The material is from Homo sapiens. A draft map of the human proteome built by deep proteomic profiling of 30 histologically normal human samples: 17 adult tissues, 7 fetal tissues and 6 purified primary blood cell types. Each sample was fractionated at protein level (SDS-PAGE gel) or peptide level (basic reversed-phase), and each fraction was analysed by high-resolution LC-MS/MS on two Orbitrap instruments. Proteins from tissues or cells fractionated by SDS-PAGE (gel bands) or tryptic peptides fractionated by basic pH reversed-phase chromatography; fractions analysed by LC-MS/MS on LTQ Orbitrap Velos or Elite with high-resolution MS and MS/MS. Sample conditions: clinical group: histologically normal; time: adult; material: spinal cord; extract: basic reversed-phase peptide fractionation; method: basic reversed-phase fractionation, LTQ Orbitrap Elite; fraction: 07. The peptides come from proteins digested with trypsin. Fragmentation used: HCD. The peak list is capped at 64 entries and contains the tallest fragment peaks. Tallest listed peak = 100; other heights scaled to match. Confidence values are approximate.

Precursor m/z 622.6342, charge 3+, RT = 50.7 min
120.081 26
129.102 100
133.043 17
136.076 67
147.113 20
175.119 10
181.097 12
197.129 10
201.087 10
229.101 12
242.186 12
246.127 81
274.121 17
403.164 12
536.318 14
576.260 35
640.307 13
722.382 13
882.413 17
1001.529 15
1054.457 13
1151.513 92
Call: C[Carbamidomethyl]LEALKPGN[Deamidated]C[Carbamidomethyl]GEYVVR
Estimated confidence: near certain
Formula: C79H128N22O26S2
Calculated monoisotopic mass: 1864.8812 Da
Precursor error: -0.2 ppm
From protein: Collagen alpha-1(XXVIII) chain (COL28A1, Q2UY09)
Neutral mass: 1864.881 Da
Ion assignments:
120.081 26 unassigned
129.102 100 unassigned
133.043 17 a1
136.076 67 Imm-Y
147.113 20 unassigned
175.119 10 y1
181.097 12 unassigned
197.129 10 unassigned
201.087 10 internal-EA
229.101 12 unassigned
242.186 12 internal-LK
246.127 81 a2
274.121 17 b2
403.164 12 b3
536.318 14 y4
576.260 35 y10²⁺
640.307 13 y11²⁺
722.382 13 y6
882.413 17 y7
1001.529 15 unassigned
1054.457 13 y9
1151.513 92 y10